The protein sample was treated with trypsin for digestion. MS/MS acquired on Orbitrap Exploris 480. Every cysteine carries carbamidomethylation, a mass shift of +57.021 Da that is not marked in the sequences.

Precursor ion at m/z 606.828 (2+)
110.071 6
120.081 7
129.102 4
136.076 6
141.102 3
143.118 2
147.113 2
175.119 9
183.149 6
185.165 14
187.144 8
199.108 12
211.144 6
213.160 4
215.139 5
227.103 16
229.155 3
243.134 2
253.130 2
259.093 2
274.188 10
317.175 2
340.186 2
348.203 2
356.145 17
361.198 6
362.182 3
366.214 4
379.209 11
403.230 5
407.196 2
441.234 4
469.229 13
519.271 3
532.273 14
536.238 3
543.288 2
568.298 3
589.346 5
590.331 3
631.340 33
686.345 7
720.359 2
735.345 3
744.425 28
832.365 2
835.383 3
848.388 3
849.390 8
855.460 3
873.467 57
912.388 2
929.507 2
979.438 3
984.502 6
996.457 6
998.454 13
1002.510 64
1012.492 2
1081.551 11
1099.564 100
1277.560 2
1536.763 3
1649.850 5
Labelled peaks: 175.12 = y1 +R | 274.19 = y2 +V | 403.23 = y3 +E | 532.27 = y4 +E | 631.34 = y5 +V | 744.43 = y6 +I | 873.47 = y7 +E | 1002.51 = y8 +E | 1099.56 = y9 +P | 211.14 = b2 +IP | 340.19 = b3 +E | 469.23 = b4 +E | 855.46 = y7-H2O | 984.50 = y8-H2O | 1081.55 = y9-H2O | 183.15 = a2 | 441.23 = a4 | 199.11 = int(PE-CO) | 215.14 = int(EI-CO) | 227.10 = int(PE) | 243.13 = int(EI) | 259.09 = int(EE) | 356.15 = int(PEE) | 568.30 = int(PEEIV)
Candidates, best first:
1) IPEEIVEEVR 99%
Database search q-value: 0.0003
Neutral mass: 1211.641 Da
Stretches of unproven order: none
Likely interfering peptide: VIYDAIEMEK (2+), giving 147.11 = y1 | 213.16 = b2 | 407.20 = y3 | 536.24 = y4 | 720.36 = y6 | 835.38 = y7 | 998.45 = y8